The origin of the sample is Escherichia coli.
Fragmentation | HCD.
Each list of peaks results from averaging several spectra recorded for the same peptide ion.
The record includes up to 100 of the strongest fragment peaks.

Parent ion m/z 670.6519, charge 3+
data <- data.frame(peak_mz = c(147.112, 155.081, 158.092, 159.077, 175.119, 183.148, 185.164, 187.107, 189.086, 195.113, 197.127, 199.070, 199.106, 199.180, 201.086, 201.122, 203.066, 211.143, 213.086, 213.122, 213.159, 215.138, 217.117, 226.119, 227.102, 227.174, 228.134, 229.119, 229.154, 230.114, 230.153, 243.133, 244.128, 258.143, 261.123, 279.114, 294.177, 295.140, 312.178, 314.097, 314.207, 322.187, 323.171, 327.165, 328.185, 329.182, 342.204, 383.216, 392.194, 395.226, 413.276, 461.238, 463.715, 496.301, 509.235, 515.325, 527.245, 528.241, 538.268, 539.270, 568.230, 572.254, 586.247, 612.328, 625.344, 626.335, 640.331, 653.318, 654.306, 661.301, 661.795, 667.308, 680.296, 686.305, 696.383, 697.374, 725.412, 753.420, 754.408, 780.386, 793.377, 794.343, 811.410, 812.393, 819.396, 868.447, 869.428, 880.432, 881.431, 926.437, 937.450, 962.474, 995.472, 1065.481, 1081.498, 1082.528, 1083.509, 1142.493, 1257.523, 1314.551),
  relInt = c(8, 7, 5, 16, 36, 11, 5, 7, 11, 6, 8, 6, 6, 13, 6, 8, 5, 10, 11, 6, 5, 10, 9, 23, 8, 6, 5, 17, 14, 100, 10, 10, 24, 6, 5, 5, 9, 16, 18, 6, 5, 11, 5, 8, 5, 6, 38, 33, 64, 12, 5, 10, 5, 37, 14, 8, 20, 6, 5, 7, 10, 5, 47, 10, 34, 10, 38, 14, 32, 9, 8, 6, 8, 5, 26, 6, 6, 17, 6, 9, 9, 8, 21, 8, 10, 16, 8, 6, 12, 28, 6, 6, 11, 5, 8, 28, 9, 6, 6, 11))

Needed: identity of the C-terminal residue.
That is arginine (R).

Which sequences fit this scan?
Q[-17.0265]TDKAILDSEDDAELAHR
P(correct): 0.99

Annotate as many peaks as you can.
y1-NH3: 158.092
y1: 175.119
b2: 213.086
y2: 312.178
int(LAH): 322.187
int(ILD): 342.204
y3: 383.216
y8(2+): 463.715
y4: 496.301
b5-H2O: 509.235
b5: 527.245
y9(2+): 528.241
a6: 612.328
y5: 625.344
b6: 640.331
y6: 696.383
y6 iso1: 697.374
a7: 725.412
b7: 753.420
y7: 811.410
b8: 868.447
y8: 926.437
b9-H2O: 937.450
y10: 1142.493
y11: 1257.523
b12: 1314.551

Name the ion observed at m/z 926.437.
The signal at m/z 926.437 is annotated y8: the last 8 residues (DDAELAHR), charge 1+.

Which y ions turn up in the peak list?
y1, y2, y3, y4, y5, y6, y7, y8, y9, y10 and y11.

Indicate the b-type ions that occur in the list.
b2, b5, b6, b7, b8 and b12.